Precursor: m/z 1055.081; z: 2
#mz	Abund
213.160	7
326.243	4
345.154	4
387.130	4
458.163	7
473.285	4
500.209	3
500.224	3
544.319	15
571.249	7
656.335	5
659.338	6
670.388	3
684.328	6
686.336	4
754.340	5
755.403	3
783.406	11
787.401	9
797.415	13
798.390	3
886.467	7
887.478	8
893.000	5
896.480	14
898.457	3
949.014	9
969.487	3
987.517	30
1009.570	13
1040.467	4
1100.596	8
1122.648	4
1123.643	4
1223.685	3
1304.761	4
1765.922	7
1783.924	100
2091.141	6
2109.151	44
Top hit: VLLPEC(+57.02)ALLLTVQDAGLQR (confidence 0.99)
Modifications: carbamidomethylation on C6
Share of listed intensity explained: 80%
Bond coverage: 11 of 18
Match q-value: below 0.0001
Organism: Bos taurus
Assigned peaks: b2 (213.160), b3 (326.243), int. C(+57.02)AL (345.154), int. PEC(+57.02) (387.130), y4 (473.285), y5 (544.319), int. PEC(+57.02)AL (571.249), y6 (659.338), a7 (755.403), b7 (783.406), y7 (787.401), y8 (886.467), b8 (896.480), y17(2+) (949.014), y9-H2O (969.487), y9 (987.517), b9 (1009.570), y10 (1100.596), b10 (1122.648), b10 13C (1123.643), b11 (1223.685), b12-H2O (1304.761), y16-H2O (1765.922), y16 (1783.924), p (2109.151)

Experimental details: organism=Bos taurus. The sample was digested using trypsin. Instrument for these spectra: timsTOF Pro.